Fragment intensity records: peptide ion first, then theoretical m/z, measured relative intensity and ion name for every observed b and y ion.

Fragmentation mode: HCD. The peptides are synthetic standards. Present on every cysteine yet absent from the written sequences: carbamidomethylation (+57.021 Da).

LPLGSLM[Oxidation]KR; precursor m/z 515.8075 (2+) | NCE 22
    211.144 125 b2
    410.739 125 y7²⁺
    459.266 999 y8²⁺
    707.387 250 y6
    820.471 250 y7

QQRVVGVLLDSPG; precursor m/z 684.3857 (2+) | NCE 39
    173.092 999 y2
    260.124 140 y3
    334.696 30 b6²⁺
    384.230 30 b7²⁺
    413.226 60 b3
    512.294 30 b4
    611.362 30 b5
    668.384 110 b6
    767.452 230 b7
    880.536 160 b8
    993.620 40 b9
    1108.647 340 b10
    1195.679 40 b11

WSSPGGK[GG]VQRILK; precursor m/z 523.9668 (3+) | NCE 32
    147.113 210 y1
    260.197 170 y2
    274.119 60 b2
    373.281 20 y3
    528.338 60 y8²⁺
    529.382 30 y4
    556.849 160 y9²⁺
    605.375 999 y10²⁺
    648.891 490 y11²⁺
    657.441 90 y5
    692.407 509 y12²⁺
    712.394 60 b12²⁺
    756.509 100 y6
    1055.668 20 y8
    1112.690 50 y9
    1209.743 30 y10

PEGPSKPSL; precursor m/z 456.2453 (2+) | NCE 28
    132.102 54 y1
    219.134 73 y2
    227.103 690 b2
    284.124 182 b3
    314.687 18 y6²⁺
    316.187 327 y3
    347.182 73 b7²⁺
    390.698 73 b8²⁺
    444.282 73 y4
    468.209 36 b5
    531.314 36 y5
    596.304 164 b6
    628.366 164 y6
    685.388 999 y7
    780.389 18 b8
    814.430 381 y8

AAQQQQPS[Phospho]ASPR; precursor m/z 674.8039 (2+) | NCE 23
    143.081 30 b2
    271.140 100 b3
    272.172 200 y2
    359.204 140 y3
    399.199 120 b4
    430.241 30 y4
    527.257 220 b5
    539.737 70 y9²⁺
    603.767 300 y10²⁺
    639.285 80 y11²⁺
    655.316 719 b6
    694.292 999 y6
    822.351 160 y7
    950.409 140 y8
    990.404 80 b9
    1077.436 90 b10
    1078.468 110 y9